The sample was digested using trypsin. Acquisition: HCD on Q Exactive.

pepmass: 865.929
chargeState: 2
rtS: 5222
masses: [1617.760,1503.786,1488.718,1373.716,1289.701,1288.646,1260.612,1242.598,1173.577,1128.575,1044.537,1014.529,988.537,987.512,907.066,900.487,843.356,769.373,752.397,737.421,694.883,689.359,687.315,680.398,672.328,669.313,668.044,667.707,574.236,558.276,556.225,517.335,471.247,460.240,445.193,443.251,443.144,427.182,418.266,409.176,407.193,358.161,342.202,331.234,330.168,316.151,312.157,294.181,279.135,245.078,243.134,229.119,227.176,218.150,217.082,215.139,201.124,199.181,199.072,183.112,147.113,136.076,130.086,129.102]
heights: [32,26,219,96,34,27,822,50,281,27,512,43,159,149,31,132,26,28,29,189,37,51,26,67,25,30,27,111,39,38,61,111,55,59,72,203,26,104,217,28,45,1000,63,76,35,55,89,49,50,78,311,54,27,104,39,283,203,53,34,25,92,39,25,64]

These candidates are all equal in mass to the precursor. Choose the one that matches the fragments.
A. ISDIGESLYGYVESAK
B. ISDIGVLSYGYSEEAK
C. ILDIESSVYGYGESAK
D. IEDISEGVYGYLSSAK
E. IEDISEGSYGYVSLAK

Answer: E
b and y ion matches: 5 for A, 5 for B, 5 for C, 14 for D and 19 for E.

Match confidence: very high, 99%
Identified fragments:
147.113  y1
218.150  y2
331.234  y3
418.266  y4
517.335  y5
680.398  y6
737.421  y7
900.487  y8
987.512  y9
1044.537  y10
1173.577  y11
1260.612  y12
1488.718  y14
1617.760  y15
243.134  b2
358.161  b3
471.247  b4
558.276  b5
687.315  b6
129.102  y1-18
130.086  y1-17
201.124  y2-17
1242.598  y12-18
669.313  b6-18
215.139  a2
330.168  a3
443.251  a4
199.072  int SE-18
217.082  int SE
229.119  int DI
245.078  int ED
316.151  int DIS
407.193  int GYVS
445.193  int EDIS
136.076  Y immonium